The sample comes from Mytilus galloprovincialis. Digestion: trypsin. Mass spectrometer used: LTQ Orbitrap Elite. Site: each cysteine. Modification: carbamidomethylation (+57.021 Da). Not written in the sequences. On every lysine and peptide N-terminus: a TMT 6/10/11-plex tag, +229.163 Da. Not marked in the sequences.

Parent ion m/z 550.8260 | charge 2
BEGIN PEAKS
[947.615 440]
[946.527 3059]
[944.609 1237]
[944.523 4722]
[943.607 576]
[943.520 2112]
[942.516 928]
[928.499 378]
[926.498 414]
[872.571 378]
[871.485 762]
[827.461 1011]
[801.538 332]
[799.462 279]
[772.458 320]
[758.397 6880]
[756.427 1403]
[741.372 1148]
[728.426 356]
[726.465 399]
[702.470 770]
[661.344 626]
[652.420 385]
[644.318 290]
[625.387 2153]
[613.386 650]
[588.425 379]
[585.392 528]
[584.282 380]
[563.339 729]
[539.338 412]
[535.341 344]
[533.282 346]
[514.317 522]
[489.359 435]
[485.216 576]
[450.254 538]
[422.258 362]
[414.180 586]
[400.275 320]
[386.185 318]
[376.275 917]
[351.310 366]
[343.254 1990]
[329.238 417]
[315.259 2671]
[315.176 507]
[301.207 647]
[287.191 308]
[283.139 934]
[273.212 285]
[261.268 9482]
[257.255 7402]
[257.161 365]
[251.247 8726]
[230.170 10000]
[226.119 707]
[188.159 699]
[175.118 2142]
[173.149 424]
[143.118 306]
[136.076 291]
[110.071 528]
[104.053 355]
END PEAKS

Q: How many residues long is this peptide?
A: 8 residues.

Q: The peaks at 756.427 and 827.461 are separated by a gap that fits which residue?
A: Observed difference: 71.034. Matching residue: alanine (A). Residue mass: 71.037.

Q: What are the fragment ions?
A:
y1: 175.118
y5: 533.282
y6: 661.344
y7: 758.397
b1: 343.254
b4: 625.387
b5: 756.427
b6: 827.461
y2-NH3: 257.161
y6-NH3: 644.318
y7-NH3: 741.372
a1: 315.259
PQG internal: 283.139
PQGM internal: 414.180
PQGMA internal: 485.216
PQGMAV internal: 584.282
imm(M): 104.053
intact tag: 230.170

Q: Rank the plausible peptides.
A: LPQGMAVR [confident]

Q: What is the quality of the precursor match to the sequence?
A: Theoretical m/z 550.8260; mass error 0.0 ppm.

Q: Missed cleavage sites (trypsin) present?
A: None.

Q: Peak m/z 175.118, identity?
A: The identity of the m/z 175.118 peak is y1: the last residue (R), charge 1+.

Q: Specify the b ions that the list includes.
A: b1, b4, b5 and b6.